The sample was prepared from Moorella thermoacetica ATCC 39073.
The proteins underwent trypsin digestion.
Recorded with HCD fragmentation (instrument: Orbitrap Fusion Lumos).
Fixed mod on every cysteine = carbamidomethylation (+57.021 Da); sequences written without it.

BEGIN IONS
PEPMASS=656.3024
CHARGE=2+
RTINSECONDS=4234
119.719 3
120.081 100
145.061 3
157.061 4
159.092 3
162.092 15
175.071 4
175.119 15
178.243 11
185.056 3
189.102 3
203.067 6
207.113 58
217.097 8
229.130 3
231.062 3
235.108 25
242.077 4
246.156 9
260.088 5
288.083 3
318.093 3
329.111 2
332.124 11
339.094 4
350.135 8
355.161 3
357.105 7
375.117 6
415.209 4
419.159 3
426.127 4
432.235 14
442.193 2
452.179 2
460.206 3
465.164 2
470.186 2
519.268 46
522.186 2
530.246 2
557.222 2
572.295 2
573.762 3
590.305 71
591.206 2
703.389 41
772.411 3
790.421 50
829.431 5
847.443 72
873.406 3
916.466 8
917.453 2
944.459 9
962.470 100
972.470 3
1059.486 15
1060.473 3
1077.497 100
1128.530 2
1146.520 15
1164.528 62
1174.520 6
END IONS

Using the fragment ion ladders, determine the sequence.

Neutral precursor mass: 1310.590 Da, from m/z 656.3024 at charge 2+.

Beginning at water plus a proton (19.018), read the y ions from the C-terminus:
y1 175.119: +156.101 = R
y2 246.156: +71.037 = A
y3 432.235: +186.079 = W
y4 519.268: +87.033 = S
y5 590.305: +71.037 = A
y6 703.389: +113.084 = L/I
y7 790.421: +87.032 = S
y8 847.443: +57.022 = G
y9 962.470: +115.027 = tentatively D
y10 1077.497: +115.027 = D
y11 1164.528: +87.031 = S
What remains between the final y ion and the whole peptide (MH+)? 147.07 = F

The b ions, taken from the N-terminus, build up from a proton (1.007):
b2 235.108: +234.101 = a gap that may be A + Y, or F + S, or H + P (this step gives no order)
b3 350.135: +115.027 = D
b4 465.164: +115.029 = tentatively D
b5 522.186: +57.022 = G

These singly charged ions give only part of the sequence: FSD<gap 115.029>GSLASWAR. L is written for L/I.

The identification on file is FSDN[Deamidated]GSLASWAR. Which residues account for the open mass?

115.029 = N[Deamidated] (calculated 115.027)
Calculated mass 1310.589 Da; observed 1310.590 Da.

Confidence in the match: confident
Assignments: y1 +R = 175.119, y2 +A = 246.156, y3 +W = 432.235, y4 +S = 519.268, y5 +A = 590.305, y6 +L = 703.389, y7 +S = 790.421, y8 +G = 847.443, y9 +N[Deamidated] = 962.470, y10 +D = 1077.497, y11 +S = 1164.528, b2 +FS = 235.108, b3 +D = 350.135, b4 +N[Deamidated] = 465.164, b5 +G = 522.186, y2-NH3 = 229.130, y3-NH3 = 415.209, y5-H2O = 572.295, y7-H2O = 772.411, y8-H2O = 829.431, y9-H2O = 944.459, y10-H2O = 1059.486, y10-NH3 = 1060.473, y10-H2O++ = 530.246, y11-H2O = 1146.520, y11-H2O++ = 573.762, b2-H2O = 217.097, b3-H2O = 332.124, b6-H2O = 591.206, a2 = 207.113, internal GS = 145.061, internal SD-CO = 175.071, internal SD-H2O = 185.056, internal SD = 203.067, internal DN[Deamidated] = 231.062, internal N[Deamidated]GS-H2O = 242.077, internal N[Deamidated]GS = 260.088, internal DN[Deamidated]G = 288.083, internal SDN[Deamidated] = 318.093, internal SDN[Deamidated]G = 375.117, imm F = 120.081, imm W = 159.092